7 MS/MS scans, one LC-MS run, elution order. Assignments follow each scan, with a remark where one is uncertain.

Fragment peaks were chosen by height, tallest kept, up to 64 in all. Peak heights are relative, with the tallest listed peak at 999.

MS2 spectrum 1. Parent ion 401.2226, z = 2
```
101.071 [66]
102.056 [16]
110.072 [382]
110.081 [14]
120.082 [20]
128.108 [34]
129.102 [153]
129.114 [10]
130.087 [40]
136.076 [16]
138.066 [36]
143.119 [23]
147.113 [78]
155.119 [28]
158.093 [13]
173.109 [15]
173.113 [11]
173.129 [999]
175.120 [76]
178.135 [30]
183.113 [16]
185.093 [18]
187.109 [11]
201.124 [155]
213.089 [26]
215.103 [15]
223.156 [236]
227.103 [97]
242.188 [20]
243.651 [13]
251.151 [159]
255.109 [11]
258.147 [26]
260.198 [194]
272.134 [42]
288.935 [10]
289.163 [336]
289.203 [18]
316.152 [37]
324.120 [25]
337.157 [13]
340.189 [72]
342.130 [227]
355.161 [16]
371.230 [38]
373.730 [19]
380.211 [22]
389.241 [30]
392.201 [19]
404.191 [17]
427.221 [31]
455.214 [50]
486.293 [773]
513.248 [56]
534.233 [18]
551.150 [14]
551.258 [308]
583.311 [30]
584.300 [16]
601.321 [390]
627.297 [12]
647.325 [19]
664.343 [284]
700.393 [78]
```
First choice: TVDPEIK
Conf.: 99%
Matched peaks: [(102.056, "immonium E"), (129.102, "y(1)-H2O"), (130.087, "y(1)-NH3"), (147.113, "y(1)"), (173.129, "a(2)"), (183.113, "b(2)-H2O"), (185.093, "int DP-CO"), (187.109, "int VD-CO"), (201.124, "b(2)"), (213.089, "int DP"), (215.103, "int VD"), (227.103, "int PE"), (242.188, "y(2)-H2O"), (243.651, "y(4)++"), (260.198, "y(2)"), (316.152, "b(3)"), (324.120, "int DPE-H2O"), (340.189, "int PEI"), (342.130, "int DPE"), (371.230, "y(3)-H2O"), (389.241, "y(3)"), (455.214, "int DPEI"), (486.293, "y(4)"), (583.311, "y(5)-H2O"), (584.300, "y(5)-NH3"), (601.321, "y(5)"), (700.393, "y(6)")]

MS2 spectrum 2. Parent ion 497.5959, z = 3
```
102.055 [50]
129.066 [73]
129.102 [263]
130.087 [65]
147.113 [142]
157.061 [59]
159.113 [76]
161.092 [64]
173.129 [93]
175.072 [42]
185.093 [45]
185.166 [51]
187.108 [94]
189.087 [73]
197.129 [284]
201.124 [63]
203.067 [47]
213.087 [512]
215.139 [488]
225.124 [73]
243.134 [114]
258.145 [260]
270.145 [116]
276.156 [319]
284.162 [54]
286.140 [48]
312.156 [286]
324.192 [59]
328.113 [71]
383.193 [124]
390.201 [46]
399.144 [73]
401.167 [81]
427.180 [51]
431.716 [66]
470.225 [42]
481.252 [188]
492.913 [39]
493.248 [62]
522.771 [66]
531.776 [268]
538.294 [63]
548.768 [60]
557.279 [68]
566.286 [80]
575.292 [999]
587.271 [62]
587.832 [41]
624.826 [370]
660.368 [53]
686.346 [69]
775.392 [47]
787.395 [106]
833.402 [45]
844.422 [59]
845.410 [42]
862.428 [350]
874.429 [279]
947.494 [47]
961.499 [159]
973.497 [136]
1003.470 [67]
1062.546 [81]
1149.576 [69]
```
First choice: EIVSTVSDRLDEK
Conf.: 99%
Matched peaks: [(102.055, "a(1)"), (129.102, "y(1)-H2O"), (130.087, "y(1)-NH3"), (147.113, "y(1)"), (159.113, "int VS-CO"), (161.092, "int ST-CO"), (173.129, "int TV-CO"), (175.072, "int SD-CO"), (187.108, "int VS"), (189.087, "int ST"), (201.124, "int TV"), (203.067, "int SD"), (215.139, "a(2)"), (225.124, "b(2)-H2O"), (243.134, "b(2)"), (258.145, "y(2)-H2O"), (276.156, "y(2)"), (324.192, "b(3)-H2O"), (431.716, "y(7)++"), (481.252, "y(8)++"), (522.771, "y(9)-H2O++"), (531.776, "y(9)++"), (566.286, "y(10)-H2O++"), (575.292, "y(10)++"), (624.826, "y(11)++"), (660.368, "y(5)"), (775.392, "y(6)"), (844.422, "y(7)-H2O"), (862.428, "y(7)"), (961.499, "y(8)"), (1062.546, "y(9)"), (1149.576, "y(10)")]

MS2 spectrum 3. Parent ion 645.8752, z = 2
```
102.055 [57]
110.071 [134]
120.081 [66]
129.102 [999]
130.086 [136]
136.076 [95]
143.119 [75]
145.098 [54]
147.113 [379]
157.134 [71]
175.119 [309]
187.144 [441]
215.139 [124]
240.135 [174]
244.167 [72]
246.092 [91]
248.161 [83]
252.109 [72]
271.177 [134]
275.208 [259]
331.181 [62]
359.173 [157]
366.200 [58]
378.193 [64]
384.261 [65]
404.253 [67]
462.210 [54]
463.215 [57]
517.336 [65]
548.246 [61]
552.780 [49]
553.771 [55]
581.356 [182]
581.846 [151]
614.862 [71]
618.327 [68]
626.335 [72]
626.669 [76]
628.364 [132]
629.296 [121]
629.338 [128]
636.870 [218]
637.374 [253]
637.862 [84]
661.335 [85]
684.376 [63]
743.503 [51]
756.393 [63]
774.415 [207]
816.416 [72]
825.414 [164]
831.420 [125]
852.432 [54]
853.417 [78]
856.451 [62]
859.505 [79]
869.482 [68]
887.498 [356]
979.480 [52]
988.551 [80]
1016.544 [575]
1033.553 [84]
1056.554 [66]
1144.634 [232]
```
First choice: EFRDIILEKK
Conf.: 99%
Matched peaks: [(102.055, "a(1)"), (120.081, "immonium F"), (129.102, "y(1)-H2O"), (130.086, "y(1)-NH3"), (147.113, "y(1)"), (275.208, "y(2)"), (404.253, "y(3)"), (517.336, "y(4)"), (548.246, "b(4)"), (581.356, "y(9)++"), (636.870, "parent-H2O++"), (637.374, "parent-H2O++ 13C"), (661.335, "b(5)"), (743.503, "y(6)"), (774.415, "b(6)"), (859.505, "a(7)"), (869.482, "b(7)-H2O"), (887.498, "b(7)"), (988.551, "a(8)"), (1016.544, "b(8)"), (1144.634, "b(9)")]

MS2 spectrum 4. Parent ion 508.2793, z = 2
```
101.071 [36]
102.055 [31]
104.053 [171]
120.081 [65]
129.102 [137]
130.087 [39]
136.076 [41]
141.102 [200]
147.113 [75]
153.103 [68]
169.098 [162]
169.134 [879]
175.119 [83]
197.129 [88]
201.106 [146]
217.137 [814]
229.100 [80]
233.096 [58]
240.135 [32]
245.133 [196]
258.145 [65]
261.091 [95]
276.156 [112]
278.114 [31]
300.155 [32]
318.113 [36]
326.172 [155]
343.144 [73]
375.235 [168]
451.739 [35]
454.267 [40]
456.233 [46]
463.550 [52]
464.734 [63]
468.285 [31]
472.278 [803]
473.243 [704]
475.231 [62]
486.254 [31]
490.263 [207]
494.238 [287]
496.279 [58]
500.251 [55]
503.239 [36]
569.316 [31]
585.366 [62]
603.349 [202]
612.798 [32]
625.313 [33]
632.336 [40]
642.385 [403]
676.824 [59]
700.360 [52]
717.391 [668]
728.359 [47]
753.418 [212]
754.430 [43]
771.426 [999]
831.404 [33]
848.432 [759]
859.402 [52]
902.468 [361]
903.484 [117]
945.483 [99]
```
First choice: LMEGLPVEK
Conf.: 99%
Matched peaks: [(102.055, "immonium E"), (104.053, "immonium M"), (129.102, "y(1)-H2O"), (130.087, "y(1)-NH3"), (147.113, "y(1)"), (217.137, "a(2)"), (245.133, "b(2)"), (258.145, "y(2)-H2O"), (276.156, "y(2)"), (300.155, "int EGL"), (318.113, "int MEG"), (326.172, "int PVE"), (451.739, "y(8)++"), (454.267, "y(4)-H2O"), (472.278, "y(4)"), (585.366, "y(5)"), (642.385, "y(6)"), (753.418, "y(7)-H2O"), (771.426, "y(7)"), (902.468, "y(8)")]

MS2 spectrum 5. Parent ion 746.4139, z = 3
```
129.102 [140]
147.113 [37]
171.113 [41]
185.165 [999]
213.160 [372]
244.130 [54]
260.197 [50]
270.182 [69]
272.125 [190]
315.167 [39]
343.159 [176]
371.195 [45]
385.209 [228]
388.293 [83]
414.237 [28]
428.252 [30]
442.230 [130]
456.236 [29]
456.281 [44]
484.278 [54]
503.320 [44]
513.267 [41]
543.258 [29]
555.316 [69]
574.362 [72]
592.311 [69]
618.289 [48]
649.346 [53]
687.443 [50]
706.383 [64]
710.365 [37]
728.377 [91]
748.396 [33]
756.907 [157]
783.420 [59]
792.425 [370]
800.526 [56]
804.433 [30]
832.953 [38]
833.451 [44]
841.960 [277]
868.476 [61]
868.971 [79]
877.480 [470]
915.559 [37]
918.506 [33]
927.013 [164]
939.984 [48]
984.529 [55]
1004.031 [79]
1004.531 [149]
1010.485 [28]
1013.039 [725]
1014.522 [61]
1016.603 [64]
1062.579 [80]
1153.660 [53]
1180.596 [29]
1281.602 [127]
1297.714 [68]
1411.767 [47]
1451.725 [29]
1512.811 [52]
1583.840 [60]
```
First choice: LVGDVAVATNGSHTDIIADKIK
Conf.: 99%
Matched peaks: [(129.102, "y(1)-H2O"), (147.113, "y(1)"), (171.113, "int VA"), (185.165, "a(2)"), (213.160, "b(2)"), (244.130, "int DK"), (260.197, "y(2)"), (270.182, "b(3)"), (272.125, "int VGD"), (315.167, "int ADK"), (371.195, "int VGDV"), (385.209, "b(4)"), (388.293, "y(3)"), (428.252, "int IADK"), (456.281, "a(5)"), (484.278, "b(5)"), (503.320, "y(4)"), (555.316, "b(6)"), (574.362, "y(5)"), (687.443, "y(6)"), (706.383, "y(13)++"), (748.396, "y(14)-NH3++"), (756.907, "y(14)++"), (783.420, "y(15)-H2O++"), (792.425, "y(15)++"), (800.526, "y(7)"), (832.953, "y(16)-H2O++"), (833.451, "y(16)-NH3++"), (841.960, "y(16)++"), (868.476, "y(17)-H2O++"), (868.971, "y(17)-NH3++"), (877.480, "y(17)++"), (915.559, "y(8)"), (918.506, "y(18)-NH3++"), (927.013, "y(18)++"), (984.529, "y(19)++"), (1004.031, "y(20)-H2O++"), (1004.531, "y(20)-NH3++"), (1013.039, "y(20)++"), (1016.603, "y(9)"), (1062.579, "y(21)++"), (1153.660, "y(10)"), (1297.714, "y(12)"), (1411.767, "y(13)"), (1512.811, "y(14)"), (1583.840, "y(15)")]

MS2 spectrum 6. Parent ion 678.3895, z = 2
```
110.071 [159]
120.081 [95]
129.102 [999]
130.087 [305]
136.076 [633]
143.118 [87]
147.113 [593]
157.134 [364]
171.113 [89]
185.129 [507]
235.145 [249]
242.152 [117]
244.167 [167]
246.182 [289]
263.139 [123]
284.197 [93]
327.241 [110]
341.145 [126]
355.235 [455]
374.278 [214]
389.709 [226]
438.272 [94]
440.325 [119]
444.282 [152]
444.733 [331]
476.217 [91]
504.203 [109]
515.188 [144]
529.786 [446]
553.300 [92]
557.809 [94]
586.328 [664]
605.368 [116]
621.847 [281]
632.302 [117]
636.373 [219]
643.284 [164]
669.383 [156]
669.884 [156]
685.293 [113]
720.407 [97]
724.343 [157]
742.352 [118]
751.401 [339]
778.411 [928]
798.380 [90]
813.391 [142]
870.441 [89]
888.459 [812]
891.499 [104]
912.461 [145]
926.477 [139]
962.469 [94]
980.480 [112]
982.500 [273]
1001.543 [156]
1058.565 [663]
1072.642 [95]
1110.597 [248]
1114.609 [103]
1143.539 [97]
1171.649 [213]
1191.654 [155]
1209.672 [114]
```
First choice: LAIGIHDFDKVK
Conf.: 99%
Matched peaks: [(110.071, "immonium H"), (120.081, "immonium F"), (129.102, "y(1)-H2O"), (130.087, "y(1)-NH3"), (143.118, "int IG-CO"), (147.113, "y(1)"), (157.134, "a(2)"), (171.113, "int IG"), (185.129, "b(2)"), (242.152, "int AIG"), (246.182, "y(2)"), (284.197, "int IGI"), (327.241, "a(4)"), (355.235, "b(4)"), (374.278, "y(3)"), (444.733, "y(7)++"), (515.188, "int HDFD"), (529.786, "y(9)++"), (586.328, "y(10)++"), (621.847, "y(11)++"), (636.373, "y(5)"), (669.383, "parent-H2O++"), (669.884, "parent-H2O++ 13C"), (720.407, "b(7)"), (751.401, "y(6)"), (870.441, "y(7)-H2O"), (888.459, "y(7)"), (982.500, "b(9)"), (1001.543, "y(8)"), (1058.565, "y(9)"), (1110.597, "b(10)"), (1171.649, "y(10)"), (1191.654, "b(11)-H2O"), (1209.672, "b(11)")]
Probable co-eluting peptide: VYLEKDMTYLPQDYKK, charge 3, m/z 678.68; its peaks: b(2) 263.139, y(3) 438.272, y(4) 553.300, y(6) 778.411, y(7) 891.499, b(8) 980.480, b(9) 1143.539

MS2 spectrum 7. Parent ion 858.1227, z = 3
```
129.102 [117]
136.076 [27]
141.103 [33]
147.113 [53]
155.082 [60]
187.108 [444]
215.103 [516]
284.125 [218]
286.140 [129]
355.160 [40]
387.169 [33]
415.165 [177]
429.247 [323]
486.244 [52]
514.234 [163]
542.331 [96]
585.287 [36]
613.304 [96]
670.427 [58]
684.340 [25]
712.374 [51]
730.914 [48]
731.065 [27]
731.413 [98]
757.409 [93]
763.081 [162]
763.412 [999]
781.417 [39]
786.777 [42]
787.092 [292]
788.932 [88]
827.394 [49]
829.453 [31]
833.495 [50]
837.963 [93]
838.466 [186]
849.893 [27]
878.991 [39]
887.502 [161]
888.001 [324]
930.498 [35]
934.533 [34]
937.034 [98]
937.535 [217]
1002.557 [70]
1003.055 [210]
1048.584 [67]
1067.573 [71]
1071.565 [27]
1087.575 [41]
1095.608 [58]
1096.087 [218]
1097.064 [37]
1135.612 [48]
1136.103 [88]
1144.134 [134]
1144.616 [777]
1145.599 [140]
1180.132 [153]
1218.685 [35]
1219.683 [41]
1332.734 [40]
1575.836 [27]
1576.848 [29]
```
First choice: DVAPGEMVVVDKNGLNTYKLPNAK
Conf.: 50%
Close rivals: DVAPGEMVVVDKNGINTYKLPNAK [50%]
These differ only by I and L, which have the same mass.
Matched peaks (best match): [(129.102, "y(1)-H2O"), (136.076, "immonium Y"), (147.113, "y(1)"), (187.108, "a(2)"), (215.103, "b(2)"), (284.125, "int PGE"), (286.140, "b(3)"), (355.160, "int APGE"), (415.165, "int PGEM"), (429.247, "y(4)"), (514.234, "int PGEMV"), (542.331, "y(5)"), (613.304, "int PGEMVV"), (670.427, "y(6)"), (730.914, "y(13)++"), (763.081, "y(21)+++"), (829.453, "y(15)-NH3++"), (833.495, "y(7)"), (837.963, "y(15)++"), (838.466, "y(15)++ 13C"), (878.991, "y(16)-NH3++"), (887.502, "y(16)++"), (888.001, "y(16)++ 13C"), (934.533, "y(8)"), (937.034, "y(17)++"), (937.535, "y(17)++ 13C"), (1002.557, "y(18)++"), (1048.584, "y(9)"), (1218.685, "y(11)"), (1219.683, "y(11) 13C"), (1332.734, "y(12)"), (1575.836, "y(14)"), (1576.848, "y(14) 13C")]

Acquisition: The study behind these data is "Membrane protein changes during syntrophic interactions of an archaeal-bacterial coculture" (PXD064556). Species listed for the study: Nitratidesulfovibrio vulgaris str. Hildenborough and Methanococcus maripaludis S2. Sample conditions: treatment: monoculture; material: whole cells; medium: CCMA medium, anaerobic, 37 °C; time: stationary phase. The proteins had been digested by trypsin. Instrument = Orbitrap Exploris 480; fragmentation = HCD.